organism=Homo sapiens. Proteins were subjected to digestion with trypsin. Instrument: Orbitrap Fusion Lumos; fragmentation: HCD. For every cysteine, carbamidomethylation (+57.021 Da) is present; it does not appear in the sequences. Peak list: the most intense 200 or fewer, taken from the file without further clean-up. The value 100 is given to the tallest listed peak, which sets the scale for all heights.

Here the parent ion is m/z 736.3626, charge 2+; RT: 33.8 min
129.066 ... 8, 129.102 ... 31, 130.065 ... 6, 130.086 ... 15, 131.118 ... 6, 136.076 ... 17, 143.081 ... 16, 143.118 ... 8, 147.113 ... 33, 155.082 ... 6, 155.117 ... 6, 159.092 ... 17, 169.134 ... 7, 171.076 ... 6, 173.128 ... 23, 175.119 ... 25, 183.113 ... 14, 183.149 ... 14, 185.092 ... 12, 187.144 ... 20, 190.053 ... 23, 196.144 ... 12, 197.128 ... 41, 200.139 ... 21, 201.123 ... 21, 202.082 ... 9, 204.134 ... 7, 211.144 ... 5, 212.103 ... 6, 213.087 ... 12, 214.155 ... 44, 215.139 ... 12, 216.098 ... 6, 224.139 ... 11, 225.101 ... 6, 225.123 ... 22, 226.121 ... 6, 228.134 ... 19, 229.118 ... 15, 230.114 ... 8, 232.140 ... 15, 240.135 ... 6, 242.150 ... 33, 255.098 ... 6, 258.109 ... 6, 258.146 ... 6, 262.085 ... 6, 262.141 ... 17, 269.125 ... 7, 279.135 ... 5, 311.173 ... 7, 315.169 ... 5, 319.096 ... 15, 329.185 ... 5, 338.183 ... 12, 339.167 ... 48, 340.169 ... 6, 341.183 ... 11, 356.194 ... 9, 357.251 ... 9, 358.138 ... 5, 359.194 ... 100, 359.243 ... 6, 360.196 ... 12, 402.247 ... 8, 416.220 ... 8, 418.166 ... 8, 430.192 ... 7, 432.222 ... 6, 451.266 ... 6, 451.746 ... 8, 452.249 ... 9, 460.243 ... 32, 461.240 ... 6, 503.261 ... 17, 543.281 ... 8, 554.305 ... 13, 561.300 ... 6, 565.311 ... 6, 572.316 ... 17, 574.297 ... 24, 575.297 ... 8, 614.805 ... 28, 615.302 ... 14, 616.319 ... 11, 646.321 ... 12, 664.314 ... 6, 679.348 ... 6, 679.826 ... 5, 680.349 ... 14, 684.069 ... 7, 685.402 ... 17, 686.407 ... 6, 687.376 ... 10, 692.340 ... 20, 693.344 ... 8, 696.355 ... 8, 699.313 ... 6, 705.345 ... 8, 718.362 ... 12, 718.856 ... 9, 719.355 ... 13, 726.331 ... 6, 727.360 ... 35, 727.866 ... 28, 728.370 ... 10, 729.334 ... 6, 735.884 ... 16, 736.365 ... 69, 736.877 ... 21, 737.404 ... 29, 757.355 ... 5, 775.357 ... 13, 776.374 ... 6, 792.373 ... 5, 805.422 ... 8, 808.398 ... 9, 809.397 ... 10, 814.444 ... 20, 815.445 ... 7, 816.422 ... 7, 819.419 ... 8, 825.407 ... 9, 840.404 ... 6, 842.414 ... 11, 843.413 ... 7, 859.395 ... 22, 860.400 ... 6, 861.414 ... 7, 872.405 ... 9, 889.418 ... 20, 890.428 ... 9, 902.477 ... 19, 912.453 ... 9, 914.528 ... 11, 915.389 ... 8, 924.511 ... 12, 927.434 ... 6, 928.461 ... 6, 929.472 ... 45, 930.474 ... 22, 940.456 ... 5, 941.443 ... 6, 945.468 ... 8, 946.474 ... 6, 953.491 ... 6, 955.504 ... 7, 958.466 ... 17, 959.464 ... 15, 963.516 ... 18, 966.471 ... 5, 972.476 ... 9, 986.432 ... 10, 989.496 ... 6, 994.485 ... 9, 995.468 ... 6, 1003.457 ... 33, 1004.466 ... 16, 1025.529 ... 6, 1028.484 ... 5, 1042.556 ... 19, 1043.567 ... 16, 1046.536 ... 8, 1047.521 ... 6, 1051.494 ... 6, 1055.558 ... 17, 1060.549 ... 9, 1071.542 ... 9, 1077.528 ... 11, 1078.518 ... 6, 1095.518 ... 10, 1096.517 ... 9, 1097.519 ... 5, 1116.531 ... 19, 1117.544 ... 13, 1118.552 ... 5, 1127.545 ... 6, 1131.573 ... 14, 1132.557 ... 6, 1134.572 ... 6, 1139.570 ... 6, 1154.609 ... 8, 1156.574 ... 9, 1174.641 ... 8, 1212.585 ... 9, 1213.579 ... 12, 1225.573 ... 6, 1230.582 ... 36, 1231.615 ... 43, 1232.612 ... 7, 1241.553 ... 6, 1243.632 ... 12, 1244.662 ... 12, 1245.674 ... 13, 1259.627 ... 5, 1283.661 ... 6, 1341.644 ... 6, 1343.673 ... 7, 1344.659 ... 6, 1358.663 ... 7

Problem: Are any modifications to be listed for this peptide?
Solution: No, nothing to report.

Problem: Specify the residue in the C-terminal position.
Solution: Lysine (K)

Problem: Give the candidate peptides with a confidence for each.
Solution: QLNLNNEWTPDK [99%]

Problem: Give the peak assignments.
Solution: y(1)-H2O (129.102); y(1)-NH3 (130.086); y(1) (147.113); imm W (159.092); a(2) (214.155); b(2)-H2O (224.139); b(2)-NH3 (225.123); b(2) (242.150); y(2) (262.141); b(3)-H2O (338.183); b(3)-NH3 (339.167); b(3)-NH3 isotope (340.169); y(3)-H2O (341.183); b(3) (356.194); internal NNE (358.138); y(3) (359.194); y(3) isotope (360.196); b(4)-H2O (451.266); b(4)-NH3 (452.249); y(4) (460.243); b(5)-H2O (565.311); y(5) (646.321); b(6)-H2O (679.348); b(6)-NH3 (680.349); precursor-H2O^2 (727.360); precursor-H2O^2 isotope (727.866); precursor-H2O^2 2nd isotope (728.370); precursor^2 (736.365); y(6)-H2O (757.355); y(6) (775.357); b(7)-H2O (808.398); y(7) (889.418); y(7) isotope (890.428); y(8)-NH3 (986.432); b(8)-H2O (994.485); b(8)-NH3 (995.468); y(8) (1003.457); y(8) isotope (1004.466); b(9)-H2O (1095.518); b(9)-H2O isotope (1096.517); b(9)-H2O 2nd isotope (1097.519); y(9) (1116.531); y(9) isotope (1117.544); y(9) 2nd isotope (1118.552); y(10)-H2O (1212.585); y(10)-H2O isotope (1213.579); y(10) (1230.582); y(11) (1343.673)

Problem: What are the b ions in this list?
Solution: b2 and b3.

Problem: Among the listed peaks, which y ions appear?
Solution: y1, y2, y3, y4, y5, y6, y7, y8, y9, y10 and y11.

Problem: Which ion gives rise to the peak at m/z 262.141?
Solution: m/z 262.141 is assigned as y(2), that is, the last 2 residues (DK), charge 1+.

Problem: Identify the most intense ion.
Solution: Identity of m/z 359.194: y(3) - the last 3 residues (PDK), charge 1+.